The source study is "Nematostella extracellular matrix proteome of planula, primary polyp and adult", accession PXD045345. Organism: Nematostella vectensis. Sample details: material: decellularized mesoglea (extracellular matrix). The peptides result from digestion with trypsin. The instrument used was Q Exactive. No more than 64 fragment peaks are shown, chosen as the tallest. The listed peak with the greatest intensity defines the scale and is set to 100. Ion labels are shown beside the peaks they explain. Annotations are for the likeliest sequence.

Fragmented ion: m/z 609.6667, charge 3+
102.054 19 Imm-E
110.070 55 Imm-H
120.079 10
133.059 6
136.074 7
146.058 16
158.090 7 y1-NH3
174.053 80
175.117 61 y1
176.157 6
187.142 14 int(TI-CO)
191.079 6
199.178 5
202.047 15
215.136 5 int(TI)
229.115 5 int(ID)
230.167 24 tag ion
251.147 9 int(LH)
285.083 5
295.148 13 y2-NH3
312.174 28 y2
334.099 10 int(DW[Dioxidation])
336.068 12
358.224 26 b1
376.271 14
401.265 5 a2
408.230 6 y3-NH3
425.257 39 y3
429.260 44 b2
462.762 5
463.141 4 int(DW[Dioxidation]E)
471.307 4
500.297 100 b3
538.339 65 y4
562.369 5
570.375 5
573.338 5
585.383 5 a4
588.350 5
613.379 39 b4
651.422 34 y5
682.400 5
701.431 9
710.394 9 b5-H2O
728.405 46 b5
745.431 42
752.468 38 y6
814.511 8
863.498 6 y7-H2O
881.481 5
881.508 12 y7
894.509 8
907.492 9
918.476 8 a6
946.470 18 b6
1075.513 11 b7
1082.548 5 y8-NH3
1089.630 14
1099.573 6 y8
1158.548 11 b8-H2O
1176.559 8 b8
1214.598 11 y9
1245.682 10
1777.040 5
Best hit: [TMT6plex]-QAAIDW[Dioxidation]ETILLHR
Confidence in the match: 90%
PTMs: a TMT 6/10/11-plex tag on the N-terminus and dioxidation on W6
Chemical formula: C79[13C]4H132N21[15N]O24
Calculated mass: 1825.9889 Da
Protein's organism: Nematostella vectensis
Precursor neutral mass: 1825.978 Da